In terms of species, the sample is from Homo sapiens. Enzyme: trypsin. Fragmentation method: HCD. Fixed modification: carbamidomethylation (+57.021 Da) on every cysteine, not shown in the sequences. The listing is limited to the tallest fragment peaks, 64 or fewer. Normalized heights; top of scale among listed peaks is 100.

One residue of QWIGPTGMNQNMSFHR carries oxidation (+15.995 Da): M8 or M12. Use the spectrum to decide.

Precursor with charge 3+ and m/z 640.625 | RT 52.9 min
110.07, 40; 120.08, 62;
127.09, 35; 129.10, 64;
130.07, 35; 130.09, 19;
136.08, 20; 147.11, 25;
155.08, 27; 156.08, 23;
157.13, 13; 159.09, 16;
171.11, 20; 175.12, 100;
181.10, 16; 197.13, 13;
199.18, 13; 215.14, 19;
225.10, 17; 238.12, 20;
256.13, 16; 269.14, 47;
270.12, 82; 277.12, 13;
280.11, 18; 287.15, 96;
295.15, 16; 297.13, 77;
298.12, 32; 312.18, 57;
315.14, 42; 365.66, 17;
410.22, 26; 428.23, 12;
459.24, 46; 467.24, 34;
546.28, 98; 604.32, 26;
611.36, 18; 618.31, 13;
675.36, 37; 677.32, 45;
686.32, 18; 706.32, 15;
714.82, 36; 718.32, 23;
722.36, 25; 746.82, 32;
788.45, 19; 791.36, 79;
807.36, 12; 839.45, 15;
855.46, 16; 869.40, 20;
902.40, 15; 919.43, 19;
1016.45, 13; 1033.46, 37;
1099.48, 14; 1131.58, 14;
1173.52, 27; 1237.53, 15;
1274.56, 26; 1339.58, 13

The modification is placed on M8, which gives QWIGPTGM(+15.99)NQNMSFHR. y5 at 677.32, y6 at 791.36 and y8 at 1033.46 can be explained by M8 but not by M12.

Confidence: near certain
Peak labels:
175.12	y1 +R
312.18	y2 +H
459.24	y3 +F
546.28	y4 +S
677.32	y5 +M
791.36	y6 +N
919.43	y7 +Q
1033.46	y8 +N
718.32	y12++
746.82	y13++ +G
315.14	b2 +QW
428.23	b3 +I
295.15	y2-NH3
1173.52	y10-CH4SO
1274.56	y11-CH4SO
686.32	y12-CH4SO++
714.82	y13-CH4SO++
297.13	b2-H2O
298.12	b2-NH3
410.22	b3-H2O
467.24	b4-H2O
722.36	b7-H2O
869.40	b8-H2O
287.15	a2
127.09	int. GP-CO
155.08	int. GP
171.11	int. IG
238.12	int. GPT-H2O
256.13	int. GPT
110.07	immonium H
120.08	immonium F
159.09	immonium W